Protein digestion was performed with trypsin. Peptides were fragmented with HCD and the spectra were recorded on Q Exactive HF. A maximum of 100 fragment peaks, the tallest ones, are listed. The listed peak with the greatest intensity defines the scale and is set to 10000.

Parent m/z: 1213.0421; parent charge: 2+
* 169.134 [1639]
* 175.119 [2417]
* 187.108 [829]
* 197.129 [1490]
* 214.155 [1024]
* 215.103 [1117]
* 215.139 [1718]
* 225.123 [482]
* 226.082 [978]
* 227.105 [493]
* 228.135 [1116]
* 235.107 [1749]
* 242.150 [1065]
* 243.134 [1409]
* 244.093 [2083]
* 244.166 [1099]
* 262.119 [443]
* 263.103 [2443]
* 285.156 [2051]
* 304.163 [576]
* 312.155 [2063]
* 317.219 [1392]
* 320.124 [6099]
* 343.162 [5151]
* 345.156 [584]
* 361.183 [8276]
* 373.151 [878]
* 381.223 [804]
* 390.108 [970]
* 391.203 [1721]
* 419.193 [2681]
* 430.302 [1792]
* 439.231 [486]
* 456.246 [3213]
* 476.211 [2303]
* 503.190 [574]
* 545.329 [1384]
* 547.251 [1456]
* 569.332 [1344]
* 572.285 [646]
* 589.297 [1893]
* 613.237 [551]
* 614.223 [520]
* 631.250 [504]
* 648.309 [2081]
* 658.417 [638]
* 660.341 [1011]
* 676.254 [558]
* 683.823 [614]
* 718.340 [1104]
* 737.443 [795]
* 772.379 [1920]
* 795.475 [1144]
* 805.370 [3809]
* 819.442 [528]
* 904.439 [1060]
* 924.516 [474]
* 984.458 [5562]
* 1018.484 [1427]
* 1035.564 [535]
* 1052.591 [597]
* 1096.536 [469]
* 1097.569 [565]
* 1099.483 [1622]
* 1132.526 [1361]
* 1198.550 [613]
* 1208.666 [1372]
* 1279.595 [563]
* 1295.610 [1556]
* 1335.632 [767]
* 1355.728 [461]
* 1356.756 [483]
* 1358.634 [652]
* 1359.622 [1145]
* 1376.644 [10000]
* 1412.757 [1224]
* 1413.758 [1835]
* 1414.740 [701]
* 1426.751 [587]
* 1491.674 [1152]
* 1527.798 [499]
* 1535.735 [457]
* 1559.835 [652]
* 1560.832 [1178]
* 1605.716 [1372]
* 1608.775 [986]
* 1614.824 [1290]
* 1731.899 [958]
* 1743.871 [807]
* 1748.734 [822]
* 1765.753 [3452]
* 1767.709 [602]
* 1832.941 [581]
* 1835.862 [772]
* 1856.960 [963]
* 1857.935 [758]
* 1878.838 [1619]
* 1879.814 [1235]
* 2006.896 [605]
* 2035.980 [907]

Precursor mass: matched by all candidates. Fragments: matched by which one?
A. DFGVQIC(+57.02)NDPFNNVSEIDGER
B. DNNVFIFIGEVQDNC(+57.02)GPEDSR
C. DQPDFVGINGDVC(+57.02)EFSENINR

Candidate A. Matches (b and y ions) = 22 for A, 2 for B and 2 for C.

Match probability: 0.99
Assignments: 175.119 [y1], 187.108 [int(VS)], 214.155 [int(QI-CO)], 215.139 [int(EI-CO)], 225.123 [int(EI-H2O)], 228.135 [int(VQ)], 235.107 [a2], 242.150 [int(QI)], 243.134 [int(EI)], 262.119 [int(FN)], 263.103 [b2], 285.156 [int(GVQ)], 304.163 [y2], 320.124 [b3], 361.183 [y3], 390.108 [int(C(+57.02)ND)], 419.193 [b4], 476.211 [y4], 503.190 [int(IC(+57.02)ND)], 547.251 [b5], 572.285 [int(PFNNV)], 589.297 [y5], 660.341 [b6], 718.340 [y6], 805.370 [y7], 904.439 [y8], 1018.484 [y9], 1132.526 [y10], 1279.595 [y11], 1358.634 [y12-H2O], 1359.622 [y12-NH3], 1376.644 [y12], 1491.674 [y13], 1605.716 [y14], 1748.734 [y15-NH3], 1765.753 [y15], 1878.838 [y16], 2006.896 [y17]